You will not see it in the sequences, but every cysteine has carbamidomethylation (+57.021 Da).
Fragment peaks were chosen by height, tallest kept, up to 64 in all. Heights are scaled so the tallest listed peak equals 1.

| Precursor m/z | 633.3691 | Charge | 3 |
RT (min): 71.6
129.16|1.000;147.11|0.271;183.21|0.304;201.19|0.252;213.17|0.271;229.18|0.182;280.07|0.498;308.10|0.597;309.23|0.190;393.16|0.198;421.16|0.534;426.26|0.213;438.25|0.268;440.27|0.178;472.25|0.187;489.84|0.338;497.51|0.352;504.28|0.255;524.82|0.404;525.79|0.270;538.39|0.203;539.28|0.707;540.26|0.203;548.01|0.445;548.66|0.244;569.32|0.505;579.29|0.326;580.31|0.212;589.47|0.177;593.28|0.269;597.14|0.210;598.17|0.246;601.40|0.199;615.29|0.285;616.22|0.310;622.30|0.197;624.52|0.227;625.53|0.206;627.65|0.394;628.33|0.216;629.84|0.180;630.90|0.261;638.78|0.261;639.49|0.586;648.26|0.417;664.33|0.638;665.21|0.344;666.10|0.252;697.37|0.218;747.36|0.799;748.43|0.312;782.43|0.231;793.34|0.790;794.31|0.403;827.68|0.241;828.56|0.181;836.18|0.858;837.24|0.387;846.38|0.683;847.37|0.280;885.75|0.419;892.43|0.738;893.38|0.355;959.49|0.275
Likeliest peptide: KVEVIKPLVVEAETTSR
Posterior probability: 99%
Also possible: none found
Modifications: none
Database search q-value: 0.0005
Protein match: 3-hydroxy-3-methylglutaryl-coenzyme A reductase (Hmgcr, Q01237)
Location: 396-412
Taxon: Mus musculus
Peak labels: 504.28 [b9++], 569.32 [b5], 593.28 [y5], 601.40 [y11++], 627.65 [precursor-H2O+++], 664.33 [y6], 665.21 [y6 M+1], 697.37 [b6], 793.34 [y7], 794.31 [y7 M+1], 836.18 [y15++], 885.75 [y16++], 892.43 [y8], 893.38 [y8 M+1]

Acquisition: The sample under study is from Mus musculus. Sample conditions: material: foetal testis; time: embryonic day 16.5; genotype: wild type; treatment: benzonase; extract: anti-HA immunoprecipitation. Proteolysis was carried out with trypsin. Measured on Orbitrap Fusion Lumos (HCD). MS2 resolution: low (0.5 m/z tolerance).